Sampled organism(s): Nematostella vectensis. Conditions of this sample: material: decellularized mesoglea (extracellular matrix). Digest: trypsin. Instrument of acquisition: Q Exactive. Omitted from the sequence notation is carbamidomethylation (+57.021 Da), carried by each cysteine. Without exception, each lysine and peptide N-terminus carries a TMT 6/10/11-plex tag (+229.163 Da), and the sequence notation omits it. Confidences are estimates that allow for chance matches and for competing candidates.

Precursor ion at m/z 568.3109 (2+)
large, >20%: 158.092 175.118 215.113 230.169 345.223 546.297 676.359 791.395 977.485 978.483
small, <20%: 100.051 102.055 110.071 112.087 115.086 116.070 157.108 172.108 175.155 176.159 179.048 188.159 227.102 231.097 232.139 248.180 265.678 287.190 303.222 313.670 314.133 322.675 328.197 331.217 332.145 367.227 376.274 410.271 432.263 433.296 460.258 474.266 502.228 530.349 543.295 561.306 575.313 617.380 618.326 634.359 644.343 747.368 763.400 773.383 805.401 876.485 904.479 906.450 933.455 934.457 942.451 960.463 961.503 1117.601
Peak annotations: 102.055 (imm. E), 112.087 (imm. R-NH3), 157.108 (y1-H2O), 158.092 (y1-NH3), 175.118 (y1), 215.113 (y2-NH3), 230.169 (tag ion), 231.097 (int. ET), 232.139 (y2), 303.222 (a1), 314.133 (int. ETT-H2O), 328.197 (y3-NH3), 331.217 (b1), 332.145 (int. ETT), 345.223 (y3), 432.263 (a2), 460.258 (b2), 474.266 (y4), 543.295 (b3-H2O), 561.306 (b3), 575.313 (y5), 644.343 (b4-H2O), 676.359 (y6), 763.400 (a5), 773.383 (b5-H2O), 791.395 (b5), 805.401 (y7), 876.485 (a6), 904.479 (b6), 961.503 (b7)
Candidate sequences:
1. TETTEIGR | very strong, 99%
Calculated mass: 1134.6084 Da; Matched intensity: 58%; Bond coverage: 7 of 7; Source protein: Cytochrome b-c1 complex subunit Rieske, mitochondrial (NEMVEDRAFT_v1g212662, A7SI73); Species: Nematostella vectensis; Neutral mass: 1134.607 Da; Residues whose order the peaks leave open: none